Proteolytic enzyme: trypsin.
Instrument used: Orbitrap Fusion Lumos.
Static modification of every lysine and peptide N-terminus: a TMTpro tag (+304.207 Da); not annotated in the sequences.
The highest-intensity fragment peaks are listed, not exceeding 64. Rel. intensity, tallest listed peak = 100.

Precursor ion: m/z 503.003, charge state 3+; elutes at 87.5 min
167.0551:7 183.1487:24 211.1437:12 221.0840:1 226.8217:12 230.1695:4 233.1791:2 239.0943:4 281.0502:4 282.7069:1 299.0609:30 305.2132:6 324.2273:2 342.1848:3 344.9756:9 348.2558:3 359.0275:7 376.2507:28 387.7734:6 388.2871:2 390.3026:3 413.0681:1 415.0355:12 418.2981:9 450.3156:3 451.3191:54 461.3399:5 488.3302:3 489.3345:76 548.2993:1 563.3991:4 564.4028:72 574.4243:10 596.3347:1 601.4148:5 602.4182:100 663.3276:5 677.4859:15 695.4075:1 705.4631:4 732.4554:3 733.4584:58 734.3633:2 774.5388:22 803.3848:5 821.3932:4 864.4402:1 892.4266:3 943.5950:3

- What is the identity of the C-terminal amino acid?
  Lysine, symbol K.

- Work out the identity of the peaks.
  {"y1": 451.3191, "y2": 564.4028, "y2++": 282.7069, "y3": 677.4859, "y4": 774.5388, "y4++": 387.7734, "b1": 376.2507, "b2": 489.3345, "b3": 602.4182, "b4": 733.4584, "b6": 943.5950, "a1": 348.2558, "a2": 461.3399, "a3": 574.4243, "a4": 705.4631, "int(PI-CO)": 183.1487, "int(PI)": 211.1437, "int(PIL)": 324.2273, "int(IMP)": 342.1848, "whole tag": 305.2132}

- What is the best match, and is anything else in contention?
  ALIMPILK (99%)

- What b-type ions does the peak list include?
  b1, b2, b3, b4 and b6.

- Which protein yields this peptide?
  BLUF domain-containing protein (Bd0763, Q6MPS8), residues 125 to 132.

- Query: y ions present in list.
  y1, y2, y3 and y4.

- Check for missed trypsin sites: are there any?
  None were missed.